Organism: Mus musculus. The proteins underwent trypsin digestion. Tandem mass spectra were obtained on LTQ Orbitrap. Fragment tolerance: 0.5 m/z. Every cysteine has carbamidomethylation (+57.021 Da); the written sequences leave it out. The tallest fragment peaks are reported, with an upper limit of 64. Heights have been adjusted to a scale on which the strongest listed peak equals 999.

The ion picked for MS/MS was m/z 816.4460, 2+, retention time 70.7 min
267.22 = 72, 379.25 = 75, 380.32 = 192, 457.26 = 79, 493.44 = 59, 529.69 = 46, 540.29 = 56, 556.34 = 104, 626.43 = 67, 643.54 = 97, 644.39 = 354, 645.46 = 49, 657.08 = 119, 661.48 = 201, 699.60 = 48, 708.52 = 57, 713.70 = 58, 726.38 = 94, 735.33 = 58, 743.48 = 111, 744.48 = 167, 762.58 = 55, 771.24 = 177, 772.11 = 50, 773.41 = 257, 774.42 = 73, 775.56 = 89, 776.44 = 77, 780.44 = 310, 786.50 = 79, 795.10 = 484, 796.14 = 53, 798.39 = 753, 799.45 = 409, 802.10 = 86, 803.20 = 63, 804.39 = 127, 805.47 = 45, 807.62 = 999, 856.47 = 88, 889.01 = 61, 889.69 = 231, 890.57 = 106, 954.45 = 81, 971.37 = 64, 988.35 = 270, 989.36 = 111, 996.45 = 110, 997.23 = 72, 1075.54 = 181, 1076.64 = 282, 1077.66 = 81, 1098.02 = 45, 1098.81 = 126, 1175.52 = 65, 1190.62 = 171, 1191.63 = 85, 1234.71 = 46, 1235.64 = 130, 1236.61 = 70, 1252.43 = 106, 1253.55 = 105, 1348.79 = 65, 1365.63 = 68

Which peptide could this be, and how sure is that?
  QSLIDWNNPAIINK(+6) (near certain)

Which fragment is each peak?
267.22 is y2, 380.32 is y3, 493.44 is y4, 661.48 is y6, 775.56 is y7, 889.69 is y8, 1075.54 is y9, 1190.62 is y10, 743.48 is b6, 971.37 is b8, 1252.43 is b11, 1365.63 is b12, 644.39 is y6-NH3, 540.29 is b5-NH3, 726.38 is b6-NH3, 954.45 is b8-NH3, 1234.71 is b11-H2O, 1235.64 is b11-NH3, 1348.79 is b12-NH3, 643.54 is y6-H2O or y11-H2O²⁺, 807.62 is precursor-H2O²⁺, 645.46 is y6-NH3 M+1, 890.57 is y8 M+1, 1191.63 is y10 M+1, 1236.61 is b11-NH3 M+1, 1253.55 is b11 M+1

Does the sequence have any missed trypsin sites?
Zero missed sites.